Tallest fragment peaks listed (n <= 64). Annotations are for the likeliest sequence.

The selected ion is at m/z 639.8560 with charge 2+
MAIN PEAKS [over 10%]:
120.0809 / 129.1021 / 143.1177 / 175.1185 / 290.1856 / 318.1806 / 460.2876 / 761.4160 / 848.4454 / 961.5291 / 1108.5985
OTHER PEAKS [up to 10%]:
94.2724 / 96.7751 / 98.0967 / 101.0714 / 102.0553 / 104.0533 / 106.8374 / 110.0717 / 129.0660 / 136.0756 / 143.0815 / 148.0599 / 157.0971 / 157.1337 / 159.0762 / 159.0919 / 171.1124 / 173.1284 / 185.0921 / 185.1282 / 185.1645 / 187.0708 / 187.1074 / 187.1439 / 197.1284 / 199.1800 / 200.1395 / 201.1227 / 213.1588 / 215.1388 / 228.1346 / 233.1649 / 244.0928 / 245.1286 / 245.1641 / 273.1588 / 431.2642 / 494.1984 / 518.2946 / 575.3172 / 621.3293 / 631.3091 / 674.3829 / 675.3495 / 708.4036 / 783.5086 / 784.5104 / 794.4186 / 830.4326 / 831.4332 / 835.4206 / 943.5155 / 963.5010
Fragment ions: 175.1185 [y1 +R] | 460.2876 [y4 +SVV] | 575.3172 [y5 +D] | 674.3829 [y6 +V] | 761.4160 [y7 +S] | 848.4454 [y8 +S] | 961.5291 [y9 +I] | 1108.5985 [y10 +F] | 171.1124 [b1 +[Carbamidomethyl]-I] | 318.1806 [b2 +F] | 431.2642 [b3 +I] | 518.2946 [b4 +S] | 830.4326 [y8-H2O] | 943.5155 [y9-H2O] | 143.1177 [a1] | 290.1856 [a2] | 173.1284 [int IS-CO] | 187.1074 [int SV] | 201.1227 [int IS] | 120.0809 [Imm-F]
Top hit: [Carbamidomethyl]-IFISSVDSVVR
Conf.: 0.85
Close rivals: none close
Elemental formula: C57H95N15O18
Mass error: -0.4 ppm
Bonds covered: 8 of 10
Residues whose order the peaks leave open: S8-V10

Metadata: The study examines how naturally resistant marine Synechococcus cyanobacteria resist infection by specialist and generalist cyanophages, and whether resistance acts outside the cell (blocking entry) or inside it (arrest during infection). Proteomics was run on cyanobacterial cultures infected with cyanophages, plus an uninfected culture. Recorded for this sample: organism: Synechococcus; treatment: cyanophage infection. The peptides result from digestion with trypsin. Instrument = Q Exactive; fragmentation = HCD.